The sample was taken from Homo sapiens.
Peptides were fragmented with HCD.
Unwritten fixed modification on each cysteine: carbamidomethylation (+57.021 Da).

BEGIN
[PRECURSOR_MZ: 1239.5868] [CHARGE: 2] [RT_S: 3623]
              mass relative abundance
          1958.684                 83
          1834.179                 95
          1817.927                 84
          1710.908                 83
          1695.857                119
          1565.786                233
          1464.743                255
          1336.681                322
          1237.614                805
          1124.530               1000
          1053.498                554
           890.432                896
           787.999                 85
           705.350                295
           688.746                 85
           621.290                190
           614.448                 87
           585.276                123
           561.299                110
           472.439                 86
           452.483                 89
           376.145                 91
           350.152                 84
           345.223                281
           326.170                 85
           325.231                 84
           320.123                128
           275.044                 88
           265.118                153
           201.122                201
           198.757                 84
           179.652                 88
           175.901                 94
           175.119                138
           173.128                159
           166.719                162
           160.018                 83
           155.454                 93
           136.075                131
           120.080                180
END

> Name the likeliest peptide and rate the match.
1) SLFGDTYETQVIAYGQGSSEGLR [very strong, 99%]

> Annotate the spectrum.
175.119 [y1] | 345.223 [y3] | 561.299 [y5] | 705.350 [y7] | 890.432 [y9] | 1053.498 [y10] | 1124.530 [y11] | 1237.614 [y12] | 1336.681 [y13] | 1464.743 [y14] | 1565.786 [y15] | 201.122 [b2] | 621.290 [b6] | 173.128 [a2] | 265.118 [TY internal] | 320.123 [FGD internal] | 120.080 [Imm-F] | 136.075 [Imm-Y]

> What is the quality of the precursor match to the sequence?
Error in ppm: -4.8 (calculated m/z 1239.5928).

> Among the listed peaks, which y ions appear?
y1, y3, y5, y7, y9, y10, y11, y12, y13, y14 and y15.

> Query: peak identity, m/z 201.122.
m/z 201.122 represents b2, namely the first 2 residues (SL), charge 1+.